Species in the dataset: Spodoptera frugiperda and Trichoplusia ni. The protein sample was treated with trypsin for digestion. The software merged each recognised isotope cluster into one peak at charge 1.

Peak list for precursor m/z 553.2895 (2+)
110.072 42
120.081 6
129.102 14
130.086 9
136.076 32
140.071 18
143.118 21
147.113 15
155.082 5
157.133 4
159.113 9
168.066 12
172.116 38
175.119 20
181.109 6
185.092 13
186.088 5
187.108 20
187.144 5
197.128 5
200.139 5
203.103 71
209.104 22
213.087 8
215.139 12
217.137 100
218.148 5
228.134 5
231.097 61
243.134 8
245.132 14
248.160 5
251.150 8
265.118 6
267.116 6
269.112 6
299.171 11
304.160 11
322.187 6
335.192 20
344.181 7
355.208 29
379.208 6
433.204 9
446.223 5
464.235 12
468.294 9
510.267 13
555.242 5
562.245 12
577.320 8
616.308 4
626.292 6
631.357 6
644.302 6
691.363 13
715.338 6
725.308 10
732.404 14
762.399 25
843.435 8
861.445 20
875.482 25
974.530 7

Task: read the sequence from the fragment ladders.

Charge 2+ and m/z 553.2895 put the neutral mass of the precursor at 1104.564 Da.

y fragments, read from the C-terminus, starting with one water and one proton (19.018):
y1 147.113: +128.095 = K
y2 248.160: +101.047 = T
y3 335.192: +87.032 = S
y4 464.235: +129.043 = E
y5 577.320: +113.085 = L/I
y6 691.363: +114.043 = N
y7 762.399: +71.036 = A
y8 875.482: +113.083 = L/I
Mass difference, last y ion to MH+: 230.09 = a gap that fits E + T, or M + V (order open)

Take a proton (1.007) as the start and read the b series from the N-terminus:
b2 231.097: +230.090 = a gap that fits E + T, or M + V (order open)
b3 344.181: +113.084 = L/I

Sequence with mass gaps: [230.090]LANLESTK. Each L may be isoleucine.

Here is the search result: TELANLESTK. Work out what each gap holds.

230.090: TE, 230.090 by calculation
Its calculated mass is 1104.566 Da, and the precursor gives 1104.564.

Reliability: firm
What each peak is:
- a2, 203.103
- b2, 231.097
- y7, 762.399
- y8, 875.482
- y3, 335.192
- y1, 147.113
- y1-H2O, 129.102
- y6, 691.363
- y4, 464.235
- LAN internal, 299.171
- y1-NH3, 130.086
- y5, 577.320
- b2-H2O, 213.087
- b3, 344.181
- y2, 248.160
- y4-H2O, 446.223